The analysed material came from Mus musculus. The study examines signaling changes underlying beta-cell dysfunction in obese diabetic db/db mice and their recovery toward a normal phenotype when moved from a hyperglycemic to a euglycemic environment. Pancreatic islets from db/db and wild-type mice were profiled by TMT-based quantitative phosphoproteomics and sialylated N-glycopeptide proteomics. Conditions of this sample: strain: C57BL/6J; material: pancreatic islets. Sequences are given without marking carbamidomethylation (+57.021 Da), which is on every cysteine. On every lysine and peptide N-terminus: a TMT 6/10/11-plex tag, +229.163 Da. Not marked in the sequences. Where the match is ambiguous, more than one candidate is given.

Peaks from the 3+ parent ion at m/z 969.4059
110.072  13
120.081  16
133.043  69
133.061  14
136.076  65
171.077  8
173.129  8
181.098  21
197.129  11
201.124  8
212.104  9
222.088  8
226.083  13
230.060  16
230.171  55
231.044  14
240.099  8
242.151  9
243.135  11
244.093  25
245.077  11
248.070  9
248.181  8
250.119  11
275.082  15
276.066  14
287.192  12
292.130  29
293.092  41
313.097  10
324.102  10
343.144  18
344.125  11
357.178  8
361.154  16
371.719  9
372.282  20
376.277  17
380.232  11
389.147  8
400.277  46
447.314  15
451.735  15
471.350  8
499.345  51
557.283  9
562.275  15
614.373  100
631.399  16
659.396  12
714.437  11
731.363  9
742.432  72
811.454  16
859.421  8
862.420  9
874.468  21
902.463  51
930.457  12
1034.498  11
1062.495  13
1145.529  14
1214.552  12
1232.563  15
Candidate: GIVDQCCTS(ph)ICSLYQLENYCN
ID confidence: 30%
Other candidates: GIVDQCCTSICS(ph)LYQLENYCN (30%); GIVDQCCT(ph)SICSLYQLENYCN (20%); GIVDQCCTSICSLY(ph)QLENYCN (10%)
Precursor neutral mass: 2905.196 Da
Matched peaks, taking the likeliest candidate: 133.043 (C(cam) immonium), 133.061 (y1), 136.076 (Y immonium), 173.129 (int(SL-CO)), 201.124 (int(SL)), 230.060 (int(CS-H2O)), 230.171 (intact tag), 242.151 (int(QL)), 243.135 (int(LE)), 244.093 (int(DQ)), 248.070 (int(CS)), 275.082 (y2-H2O), 276.066 (y2-NH3), 287.192 (b1), 292.130 (int(YQ)), 293.092 (y2), 324.102 (int(YC)), 343.144 (int(ICS-H2O)), 357.178 (int(LEN)), 361.154 (int(ICS)), 372.282 (a2), 400.277 (b2), 471.350 (a3), 499.345 (b3), 614.373 (b4), 714.437 (a5), 742.432 (b5), 874.468 (a6), 902.463 (b6), 1034.498 (a7), 1062.495 (b7), 1145.529 (b8-H2O), 1232.563 (b9-H3PO4)